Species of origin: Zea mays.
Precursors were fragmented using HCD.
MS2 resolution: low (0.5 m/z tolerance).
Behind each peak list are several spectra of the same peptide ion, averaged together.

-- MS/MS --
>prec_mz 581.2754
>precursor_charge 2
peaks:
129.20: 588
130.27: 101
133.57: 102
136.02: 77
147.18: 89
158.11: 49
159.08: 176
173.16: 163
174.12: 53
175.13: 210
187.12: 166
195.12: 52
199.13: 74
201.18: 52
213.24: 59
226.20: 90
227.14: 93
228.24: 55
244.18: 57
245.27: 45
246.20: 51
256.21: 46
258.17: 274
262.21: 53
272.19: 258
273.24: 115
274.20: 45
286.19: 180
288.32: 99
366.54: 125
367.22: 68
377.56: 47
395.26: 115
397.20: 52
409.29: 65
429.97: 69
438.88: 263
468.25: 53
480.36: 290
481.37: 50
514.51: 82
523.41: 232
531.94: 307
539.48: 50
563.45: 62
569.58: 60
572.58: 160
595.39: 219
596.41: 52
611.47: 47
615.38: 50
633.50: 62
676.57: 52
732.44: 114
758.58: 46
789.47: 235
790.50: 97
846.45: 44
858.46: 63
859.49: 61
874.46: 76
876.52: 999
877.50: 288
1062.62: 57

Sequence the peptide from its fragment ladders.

Precursor record: m/z 581.2754 | charge 2+ | neutral mass 1160.536 Da.

y series from the C-terminal end, starting value H2O + H+ (19.018):
y1 175.13: +156.11 = R
y2 262.21: +87.08 = S
y3 409.29: +147.08 = F
y4 480.36: +71.07 = A
y5 595.39: +115.03 = D
y6 732.44: +137.05 = H
y7 789.47: +57.03 = G
y8 876.52: +87.05 = S
y9 1062.62: +186.10 = W
MH+ minus the last y ion: 98.92 = V

VWSGHDAFSR matches; calculated mass 1160.536 Da.

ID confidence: 99%
Peak identities:
m/z 175.13: y1
m/z 262.21: y2
m/z 409.29: y3
m/z 480.36: y4
m/z 595.39: y5
m/z 732.44: y6
m/z 789.47: y7
m/z 395.26: y7^2+
m/z 876.52: y8
m/z 438.88: y8^2+
m/z 1062.62: y9
m/z 531.94: y9^2+
m/z 286.19: b2
m/z 158.11: y1-NH3
m/z 244.18: y2-H2O
m/z 858.46: y8-H2O
m/z 258.17: a2
m/z 572.58: prec-H2O^2+
m/z 159.08: Imm-W
m/z 481.37: y4 isotope
m/z 596.41: y5 isotope
m/z 790.50: y7 isotope
m/z 877.50: y8 isotope